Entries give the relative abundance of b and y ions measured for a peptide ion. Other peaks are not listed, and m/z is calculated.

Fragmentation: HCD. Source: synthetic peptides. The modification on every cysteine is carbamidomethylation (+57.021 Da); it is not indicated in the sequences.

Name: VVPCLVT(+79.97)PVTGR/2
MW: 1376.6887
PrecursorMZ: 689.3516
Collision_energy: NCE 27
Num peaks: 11
175.119 1 y1
199.144 6 b2
232.140 5 y2
569.312 3 b5
590.283 100 y10^2+
639.817 4 y11^2+
668.380 2 b6
710.323 16 y6
809.392 10 y7
922.476 9 y8
1179.559 9 y10

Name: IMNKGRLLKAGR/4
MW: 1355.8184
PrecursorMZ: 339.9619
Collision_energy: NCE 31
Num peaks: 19
152.092 2 y3^2+
175.119 29 y1
216.140 2 y4^2+
232.140 8 y2
245.132 2 b2
303.178 32 y3
333.558 4 y9^3+
350.700 2 b6^2+
371.572 23 y10^3+
407.275 3 y7^2+
415.252 26 y11^3+
431.272 16 y4
435.785 71 y8^2+
499.833 70 y9^2+
544.357 5 y5
556.854 100 y10^2+
563.350 5 b10^2+
657.441 5 y6
813.476 3 b7

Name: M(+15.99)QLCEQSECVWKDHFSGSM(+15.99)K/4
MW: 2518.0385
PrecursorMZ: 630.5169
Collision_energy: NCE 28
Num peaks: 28
147.113 15 y1
276.101 52 b2
389.185 39 b3
405.184 4 y7^2+
438.202 7 y4
499.892 20 y12^3+
525.234 30 y5
526.745 11 y9^2+
549.216 20 b4
571.917 30 y14^3+
616.589 4 b14^3+
619.785 46 y10^2+
657.617 7 y16^3+
669.319 33 y11^2+
672.302 24 y6
678.259 20 b5
710.961 70 y17^3+
748.655 57 y18^3+
749.334 100 y12^2+
791.342 4 y19^3+
806.317 13 b6
809.361 9 y7
813.856 24 y13^2+
857.372 46 y14^2+
921.401 13 y15^2+
924.388 13 y8
985.922 15 y16^2+
1065.938 4 y17^2+

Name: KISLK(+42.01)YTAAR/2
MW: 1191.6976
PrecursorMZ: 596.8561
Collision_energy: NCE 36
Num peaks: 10
175.119 11 y1
242.186 5 b2
329.218 1 b3
376.208 1 y6^2+
418.241 8 y4
581.304 18 y5
751.410 22 y6
864.494 14 y7
951.526 100 y8
1064.610 26 y9

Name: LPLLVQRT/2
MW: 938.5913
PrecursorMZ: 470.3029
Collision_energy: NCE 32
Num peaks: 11
211.144 52 b2
276.167 4 y2
324.228 21 b3
365.235 1 y6^2+
404.225 17 y3
413.761 56 y7^2+
437.312 2 b4
503.294 51 y4
616.378 100 y5
729.462 83 y6
826.515 32 y7

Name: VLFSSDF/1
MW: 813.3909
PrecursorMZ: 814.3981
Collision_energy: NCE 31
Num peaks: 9
166.086 19 y1
213.160 100 b2
281.113 35 y2
360.228 22 b3
368.145 14 y3
447.260 8 b4
455.177 13 y4
602.246 11 y5
649.319 4 b6

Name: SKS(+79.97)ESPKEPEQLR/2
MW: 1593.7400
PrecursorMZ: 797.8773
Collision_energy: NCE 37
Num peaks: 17
175.119 12 y1
216.134 27 b2
288.203 3 y2
383.133 1 b3
386.203 3 y6^2+
416.262 12 y3
450.251 2 y7^2+
498.777 14 y8^2+
542.293 9 y9^2+
545.304 1 y4
606.815 4 y10^2+
642.357 99 y5
771.400 29 y6
899.495 14 y7
996.547 100 y8
1083.579 48 y9
1212.622 38 y10

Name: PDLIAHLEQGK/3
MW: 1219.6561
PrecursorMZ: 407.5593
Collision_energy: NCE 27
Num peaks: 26
147.113 8 y1
204.134 17 y2
213.087 41 b2
287.663 2 y5^2+
324.179 30 b6^2+
326.171 21 b3
332.193 16 y3
356.193 39 y6^2+
380.721 5 b7^2+
391.711 39 y7^2+
439.255 8 b4
445.243 7 b8^2+
448.253 39 y8^2+
461.235 27 y4
504.795 43 y9^2+
509.272 4 b9^2+
510.292 15 b5
537.783 4 b10^2+
562.309 100 y10^2+
574.320 60 y5
647.351 10 b6
711.378 34 y6
760.435 3 b7
782.416 61 y7
889.478 3 b8
895.500 16 y8

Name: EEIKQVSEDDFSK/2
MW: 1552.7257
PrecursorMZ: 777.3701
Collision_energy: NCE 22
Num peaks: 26
147.113 10 y1
234.145 19 y2
259.092 28 b2
372.177 22 b3
381.213 28 y3
496.240 28 y4
500.271 10 b4
527.738 1 y9^2+
587.267 1 b10^2+
591.786 43 y10^2+
611.267 11 y5
628.330 18 b5
648.328 100 y11^2+
704.317 3 b12^2+
712.849 13 y12^2+
727.398 30 b6
740.310 10 y6
827.342 59 y7
926.410 40 y8
943.473 4 b8
1054.469 49 y9
1058.500 12 b9
1173.527 18 b10
1182.564 20 y10
1295.648 5 y11
1407.627 5 b12

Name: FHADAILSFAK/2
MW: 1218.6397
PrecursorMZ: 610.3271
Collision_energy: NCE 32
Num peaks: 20
147.113 13 y1
218.150 14 y2
285.135 100 b2
356.172 17 b3
365.218 11 y3
452.250 17 y4
471.199 5 b4
536.793 68 y10^2+
542.236 7 b5
565.334 12 y5
655.320 11 b6
678.419 5 y6
749.456 9 y7
768.404 5 b7
855.436 6 b8
864.483 20 y8
935.520 63 y9
1002.504 1 b9
1072.579 1 y10
1073.542 2 b10